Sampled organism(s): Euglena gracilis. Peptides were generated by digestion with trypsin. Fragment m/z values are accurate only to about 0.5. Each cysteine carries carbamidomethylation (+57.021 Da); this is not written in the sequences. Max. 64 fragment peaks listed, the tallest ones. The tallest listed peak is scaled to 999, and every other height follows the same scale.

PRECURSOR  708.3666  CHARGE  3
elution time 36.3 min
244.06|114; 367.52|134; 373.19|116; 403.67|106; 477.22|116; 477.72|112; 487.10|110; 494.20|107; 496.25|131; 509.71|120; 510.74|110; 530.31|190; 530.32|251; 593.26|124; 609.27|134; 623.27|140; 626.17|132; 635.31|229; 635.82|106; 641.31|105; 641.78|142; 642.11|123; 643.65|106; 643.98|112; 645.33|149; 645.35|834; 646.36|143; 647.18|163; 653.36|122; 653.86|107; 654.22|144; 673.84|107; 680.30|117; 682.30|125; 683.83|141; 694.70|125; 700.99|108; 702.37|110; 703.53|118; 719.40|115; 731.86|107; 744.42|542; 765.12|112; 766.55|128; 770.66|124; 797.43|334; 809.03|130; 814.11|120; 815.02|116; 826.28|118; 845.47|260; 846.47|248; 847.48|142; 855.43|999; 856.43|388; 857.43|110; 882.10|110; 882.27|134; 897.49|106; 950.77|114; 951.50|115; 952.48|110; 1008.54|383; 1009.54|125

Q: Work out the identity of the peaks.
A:
mz,ion
530.32,y3
645.35,y4
744.42,y5
845.47,y6
1008.54,y7
635.31,y9^2
765.12,y11^2
855.43,b8
477.22,b9^2
797.43,b14^2
702.37,precursor-18^3
646.36,y4 13C
856.43,b8 13C
1009.54,y7 13C

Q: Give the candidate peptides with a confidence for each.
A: VSAEHALFPYYTVDK[+114.0429]IR, probability 99%

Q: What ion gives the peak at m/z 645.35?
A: Identity of m/z 645.35: y4 - the last 4 residues (DKIR), charge 1+.

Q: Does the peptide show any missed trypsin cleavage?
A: No missed cleavages.